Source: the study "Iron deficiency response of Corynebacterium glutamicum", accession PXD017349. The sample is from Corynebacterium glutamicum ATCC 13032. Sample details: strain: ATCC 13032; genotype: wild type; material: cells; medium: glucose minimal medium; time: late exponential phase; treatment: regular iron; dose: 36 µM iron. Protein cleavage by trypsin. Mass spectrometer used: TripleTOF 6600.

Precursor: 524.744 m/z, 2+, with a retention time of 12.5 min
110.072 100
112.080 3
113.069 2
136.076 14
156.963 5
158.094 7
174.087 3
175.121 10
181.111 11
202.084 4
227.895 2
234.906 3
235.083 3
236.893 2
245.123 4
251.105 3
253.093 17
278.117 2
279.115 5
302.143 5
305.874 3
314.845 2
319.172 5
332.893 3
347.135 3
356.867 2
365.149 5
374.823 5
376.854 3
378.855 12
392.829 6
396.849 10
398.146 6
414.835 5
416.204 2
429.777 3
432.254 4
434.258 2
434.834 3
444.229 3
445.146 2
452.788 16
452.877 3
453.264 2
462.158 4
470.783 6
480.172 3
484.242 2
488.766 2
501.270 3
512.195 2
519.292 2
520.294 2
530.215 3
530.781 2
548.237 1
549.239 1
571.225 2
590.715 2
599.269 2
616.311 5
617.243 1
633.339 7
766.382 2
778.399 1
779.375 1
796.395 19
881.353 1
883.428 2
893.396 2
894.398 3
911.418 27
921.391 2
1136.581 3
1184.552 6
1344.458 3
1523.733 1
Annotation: 110.072 [imm(H)]; 136.076 [imm(Y)]; 158.094 [y1-NH3]; 174.087 [int. NS-CO]; 175.121 [y1]; 202.084 [int. NS]; 235.083 [b2-H2O]; 245.123 [y2-NH3]; 253.093 [b2]; 302.143 [y3-NH3]; 319.172 [y3]; 398.146 [b3-H2O]; 432.254 [y4]; 480.172 [int. DYNS]; 501.270 [y5-H2O]; 512.195 [b4-H2O]; 519.292 [y5]; 616.311 [y6-NH3]; 617.243 [b5]; 633.339 [y6]; 778.399 [y7-H2O]; 779.375 [y7-NH3]; 796.395 [y7]; 893.396 [y8-H2O]; 894.398 [y8-NH3]; 911.418 [y8]
Matches: {"HDYNSLGSR": "99%"}
Molecular formula: C43H65N15O16 | Calculated mass: 1047.4734 Da | Share of listed intensity explained: 58% | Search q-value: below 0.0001 | Order not shown by the fragments: G7-S8